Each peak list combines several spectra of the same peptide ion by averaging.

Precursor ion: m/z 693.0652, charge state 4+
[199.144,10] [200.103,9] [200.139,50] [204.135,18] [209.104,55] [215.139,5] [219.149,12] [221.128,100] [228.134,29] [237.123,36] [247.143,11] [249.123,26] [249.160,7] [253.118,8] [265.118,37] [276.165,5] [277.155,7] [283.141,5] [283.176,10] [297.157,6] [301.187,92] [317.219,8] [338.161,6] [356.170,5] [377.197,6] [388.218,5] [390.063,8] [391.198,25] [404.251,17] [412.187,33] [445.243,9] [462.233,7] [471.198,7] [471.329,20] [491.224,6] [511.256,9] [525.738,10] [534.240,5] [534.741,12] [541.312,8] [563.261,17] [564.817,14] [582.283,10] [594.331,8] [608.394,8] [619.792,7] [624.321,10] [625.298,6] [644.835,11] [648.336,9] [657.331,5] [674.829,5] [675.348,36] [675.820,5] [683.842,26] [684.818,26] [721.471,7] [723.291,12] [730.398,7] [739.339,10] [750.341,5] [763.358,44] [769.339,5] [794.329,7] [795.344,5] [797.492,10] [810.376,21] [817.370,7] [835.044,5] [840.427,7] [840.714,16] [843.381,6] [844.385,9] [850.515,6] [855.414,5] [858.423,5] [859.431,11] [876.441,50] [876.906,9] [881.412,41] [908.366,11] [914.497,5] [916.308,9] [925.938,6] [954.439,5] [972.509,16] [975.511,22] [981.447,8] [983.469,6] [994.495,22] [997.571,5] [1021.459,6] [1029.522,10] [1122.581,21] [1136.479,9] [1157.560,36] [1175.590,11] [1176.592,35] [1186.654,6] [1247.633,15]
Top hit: (pam)-TFATMDHNVSTQTKDINAC(cam)GEMAR
Probability: 0.90
Calculated mass: 2768.2316 Da; Matched intensity: 6%; Protein: 3-isopropylmalate dehydratase large subunit (leuC, P0A6A6); Residues: 57-80; Organism: Escherichia coli; Residues whose order the peaks leave open: T1-A3, T4-K14, G20-E21, M22-R24
Peak identities:
  377.197 y3
  563.261 y5
  723.291 y6
  794.329 y7
  908.366 y8
  1021.459 y9
  1136.479 y10
  391.198 b3
  795.344 y7 isotope

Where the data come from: Origin (species): Escherichia coli. Dissociation method: HCD.